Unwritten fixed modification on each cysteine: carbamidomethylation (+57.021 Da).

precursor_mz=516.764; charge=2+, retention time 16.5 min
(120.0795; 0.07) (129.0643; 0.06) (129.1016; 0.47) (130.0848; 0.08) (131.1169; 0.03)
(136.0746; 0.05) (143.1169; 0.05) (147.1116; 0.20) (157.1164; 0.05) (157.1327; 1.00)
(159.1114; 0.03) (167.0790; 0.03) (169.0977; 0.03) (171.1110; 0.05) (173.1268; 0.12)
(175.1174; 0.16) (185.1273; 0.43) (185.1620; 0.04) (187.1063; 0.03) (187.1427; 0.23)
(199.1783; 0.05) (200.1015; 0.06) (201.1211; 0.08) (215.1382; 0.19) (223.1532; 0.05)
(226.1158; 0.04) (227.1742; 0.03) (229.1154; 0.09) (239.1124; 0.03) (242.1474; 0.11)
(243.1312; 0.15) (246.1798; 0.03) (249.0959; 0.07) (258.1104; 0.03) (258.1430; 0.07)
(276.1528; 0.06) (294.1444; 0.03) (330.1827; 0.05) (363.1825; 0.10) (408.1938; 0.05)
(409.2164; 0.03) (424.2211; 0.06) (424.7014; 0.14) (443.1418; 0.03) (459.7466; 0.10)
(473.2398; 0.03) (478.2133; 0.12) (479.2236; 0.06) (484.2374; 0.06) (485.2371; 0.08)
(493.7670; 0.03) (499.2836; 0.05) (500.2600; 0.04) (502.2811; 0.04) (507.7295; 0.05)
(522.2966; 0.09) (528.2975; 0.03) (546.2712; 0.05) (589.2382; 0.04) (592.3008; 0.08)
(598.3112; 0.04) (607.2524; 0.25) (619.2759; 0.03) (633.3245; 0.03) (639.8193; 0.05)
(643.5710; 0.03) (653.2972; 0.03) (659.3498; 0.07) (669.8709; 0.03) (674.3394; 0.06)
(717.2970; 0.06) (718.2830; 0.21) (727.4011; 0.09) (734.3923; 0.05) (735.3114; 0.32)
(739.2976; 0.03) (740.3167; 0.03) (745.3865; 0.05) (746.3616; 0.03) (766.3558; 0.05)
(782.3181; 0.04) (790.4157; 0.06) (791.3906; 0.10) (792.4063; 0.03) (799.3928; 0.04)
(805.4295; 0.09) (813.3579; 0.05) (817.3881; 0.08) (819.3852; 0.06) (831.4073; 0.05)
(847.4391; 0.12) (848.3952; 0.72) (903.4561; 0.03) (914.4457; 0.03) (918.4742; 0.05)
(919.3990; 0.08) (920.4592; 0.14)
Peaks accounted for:
- 147.1116: y1 +K
- 276.1528: y2 +E
- 363.1825: y3 +S
- 478.2133: y4 +D
- 607.2524: y5 +E
- 735.3114: y6 +Q
- 848.3952: y7 +L
- 424.7014: y7++
- 185.1273: b2 +AI
- 129.1016: y1-H2O
- 130.0848: y1-NH3
- 258.1430: y2-H2O
- 589.2382: y5-H2O
- 717.2970: y6-H2O
- 718.2830: y6-NH3
- 157.1327: a2
- 199.1783: int IL-CO
- 227.1742: int IL
- 242.1474: int LQ
Top hit: AILQEDSEK
Conf.: 99%
Close rivals: -
Modifications: none; Elemental formula: C43H73N11O18; Calculated mass: 1031.5135 Da; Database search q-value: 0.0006; Source protein: 3-hydroxyacyl-CoA dehydrogenase NAD binding domain-containing protein (CELE_F21C10.10, Q19660); Location: 47-55; Organism: Caenorhabditis elegans

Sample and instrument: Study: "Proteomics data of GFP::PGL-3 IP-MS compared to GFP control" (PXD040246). The sample was sourced from Caenorhabditis elegans. Recorded for this sample: material: embryos; treatment: heat stress (26 °C); extract: GFP-Trap immunoprecipitation. Protease: trypsin. Measured on Orbitrap Exploris 480 (HCD).